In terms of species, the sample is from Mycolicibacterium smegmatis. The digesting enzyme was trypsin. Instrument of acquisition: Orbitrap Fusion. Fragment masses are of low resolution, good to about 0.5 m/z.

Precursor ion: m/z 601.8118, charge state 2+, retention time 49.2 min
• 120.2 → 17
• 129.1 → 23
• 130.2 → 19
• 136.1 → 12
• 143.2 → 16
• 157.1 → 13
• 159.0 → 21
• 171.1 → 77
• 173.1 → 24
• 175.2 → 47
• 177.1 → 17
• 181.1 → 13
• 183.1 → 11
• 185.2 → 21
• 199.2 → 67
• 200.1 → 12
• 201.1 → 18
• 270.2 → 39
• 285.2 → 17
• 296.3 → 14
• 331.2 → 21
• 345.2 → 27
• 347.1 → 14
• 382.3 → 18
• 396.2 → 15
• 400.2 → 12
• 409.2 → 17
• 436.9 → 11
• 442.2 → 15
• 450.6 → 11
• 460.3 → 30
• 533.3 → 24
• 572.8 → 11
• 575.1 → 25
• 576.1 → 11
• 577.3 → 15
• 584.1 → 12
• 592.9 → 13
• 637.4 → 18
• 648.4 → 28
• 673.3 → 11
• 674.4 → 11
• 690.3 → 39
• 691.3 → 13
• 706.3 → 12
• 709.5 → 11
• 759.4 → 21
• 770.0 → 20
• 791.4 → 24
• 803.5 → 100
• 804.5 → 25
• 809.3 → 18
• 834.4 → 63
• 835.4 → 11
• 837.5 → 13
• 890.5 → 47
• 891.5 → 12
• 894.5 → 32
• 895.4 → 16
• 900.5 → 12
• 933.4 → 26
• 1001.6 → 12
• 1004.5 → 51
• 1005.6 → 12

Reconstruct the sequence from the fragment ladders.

A precursor at m/z 601.8118 with charge 2+ means a neutral mass of 1201.609 Da.

Start at 19.018 (water plus a proton) and follow the y series from the C-terminus:
y1 175.2: +156.2 = R
y(n) 533.3: +358.1 = an unread stretch
y(n) 648.4: +115.1 = D
y(n) 834.4: +186.0 = W
y(n) 933.4: +99.0 = V
y(n) 1004.5: +71.1 = A
How far from the last y ion to MH+? 198.1 = perhaps P + T, or V + V (order unknown)

From the N-terminus, the b series, with one proton (1.007) as its origin:
b2 199.2: +198.2 = perhaps P + T, or V + V (order unknown)
b3 270.2: +71.0 = A

Reading, N- to C-terminus: {198.2}AVWD{358.1}R (unresolved stretches are given as masses).

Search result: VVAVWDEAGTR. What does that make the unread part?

198.2 Da is VV, whose residues add up to 198.137.
358.1 Da is EAGT, whose residues add up to 358.149.
The peptide's calculated mass is 1201.609 Da.

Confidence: 0.99
Peak labels:
y1-H2O: 157.1
imm W: 159.0
a2: 171.1
y1: 175.2
b2: 199.2
b3: 270.2
y5: 533.3
precursor-H2O 2+: 592.9
y6: 648.4
y7: 834.4
y7 isotope: 835.4
y8: 933.4
y9: 1004.5
y9 isotope: 1005.6